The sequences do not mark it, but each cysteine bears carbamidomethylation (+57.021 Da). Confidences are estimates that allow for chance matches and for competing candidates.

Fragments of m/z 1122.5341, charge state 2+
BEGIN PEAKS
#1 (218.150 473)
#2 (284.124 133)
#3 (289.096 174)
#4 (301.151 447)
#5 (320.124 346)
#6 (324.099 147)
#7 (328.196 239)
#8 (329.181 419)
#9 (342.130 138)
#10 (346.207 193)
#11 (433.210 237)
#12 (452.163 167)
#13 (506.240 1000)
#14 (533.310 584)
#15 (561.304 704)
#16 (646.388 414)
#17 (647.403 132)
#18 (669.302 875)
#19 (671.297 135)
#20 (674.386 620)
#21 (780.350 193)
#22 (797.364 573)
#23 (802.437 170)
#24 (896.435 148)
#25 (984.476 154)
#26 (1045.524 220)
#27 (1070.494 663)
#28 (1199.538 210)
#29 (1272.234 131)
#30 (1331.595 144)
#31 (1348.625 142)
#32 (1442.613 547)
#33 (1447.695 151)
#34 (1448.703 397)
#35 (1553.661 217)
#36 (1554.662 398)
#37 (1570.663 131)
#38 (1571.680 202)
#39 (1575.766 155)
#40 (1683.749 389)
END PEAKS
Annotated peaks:
218.150: y2 +AK
346.207: y3 +Q
506.240: y4 +C
669.302: y5 +Y
797.364: y6 +Q
896.435: y7 +V
1070.494: y9 +SS
1199.538: y10 +E
1442.613: y12 +NE
1570.663: y13 +Q
1683.749: y14 +L
301.151: b3 +KGD
561.304: b5 +FL
674.386: b6 +L
802.437: b7 +Q
1045.524: b9 +NE
1348.625: b12 +ESS
1447.695: b13 +V
1575.766: b14 +Q
328.196: y3-H2O
329.181: y3-NH3
1553.661: y13-NH3
284.124: b3-NH3
1331.595: b12-NH3
533.310: a5
646.388: a6
289.096: internal-CQ
320.124: internal-GDF
324.099: internal-YC
433.210: internal-GDFL
1554.662: y13-NH3 M+1
Peptide matches:
1. KGDFLLQNEESSVQYCQAK (99%)
Formula: C96H150N26O34S
Error: +0.4 ppm
Matched intensity: 87%
Protein's organism: Homo sapiens
Measured neutral mass: 2243.054 Da

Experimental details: The sample under study is from Homo sapiens. Recorded for this sample: material: lung tissue; clinical group: lung squamous cell carcinoma tumor; method: label-free LC-MS/MS, Q Exactive, basic reversed-phase fractionation; fraction: bRPLC fraction 09. The digesting enzyme was trypsin. MS/MS fragmentation: HCD.